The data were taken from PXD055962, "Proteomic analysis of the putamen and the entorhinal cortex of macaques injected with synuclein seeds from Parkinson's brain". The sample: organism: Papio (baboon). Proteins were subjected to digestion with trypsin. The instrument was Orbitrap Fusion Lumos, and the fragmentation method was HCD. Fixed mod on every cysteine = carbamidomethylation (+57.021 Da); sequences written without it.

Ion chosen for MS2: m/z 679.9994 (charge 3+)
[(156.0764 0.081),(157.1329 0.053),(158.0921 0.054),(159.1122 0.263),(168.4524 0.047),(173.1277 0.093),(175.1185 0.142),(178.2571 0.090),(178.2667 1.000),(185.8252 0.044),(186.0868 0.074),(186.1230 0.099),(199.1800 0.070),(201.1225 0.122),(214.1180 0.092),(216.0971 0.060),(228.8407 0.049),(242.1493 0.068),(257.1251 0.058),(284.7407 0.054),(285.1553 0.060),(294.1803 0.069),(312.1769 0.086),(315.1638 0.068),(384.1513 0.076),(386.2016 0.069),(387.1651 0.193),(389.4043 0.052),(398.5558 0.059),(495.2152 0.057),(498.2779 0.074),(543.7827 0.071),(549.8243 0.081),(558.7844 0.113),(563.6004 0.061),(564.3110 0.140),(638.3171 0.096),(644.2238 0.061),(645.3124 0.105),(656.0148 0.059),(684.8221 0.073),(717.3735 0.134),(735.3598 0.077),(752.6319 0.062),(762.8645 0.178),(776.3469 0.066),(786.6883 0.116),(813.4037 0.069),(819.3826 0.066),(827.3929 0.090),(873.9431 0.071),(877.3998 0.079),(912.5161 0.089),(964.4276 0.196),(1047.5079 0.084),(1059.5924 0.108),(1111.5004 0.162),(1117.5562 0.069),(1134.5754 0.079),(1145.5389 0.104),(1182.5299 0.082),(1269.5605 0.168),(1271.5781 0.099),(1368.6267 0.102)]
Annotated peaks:
y1-NH3	158.0921
a2	173.1277
y1	175.1185
b2	201.1225
internal AQG	257.1251
internal QGV	285.1553
y2	312.1769
b3	315.1638
b4	386.2016
y4	498.2779
y5	645.3124
y12++	684.8221
y14++	762.8645
y6	776.3469
y7-CH4SO	813.4037
y7	877.3998
y8	964.4276
y9	1111.5004
y10	1182.5299
y11	1269.5605
y12	1368.6267
Sequence: LSNAQGVVSAFSTMM[Oxidation]SVHR - high, 95%
Molecular formula: C85H140N26O28S2
Monoisotopic mass: 2036.9772 Da
Intensity explained: 31%
Cleavages seen: 15 of 18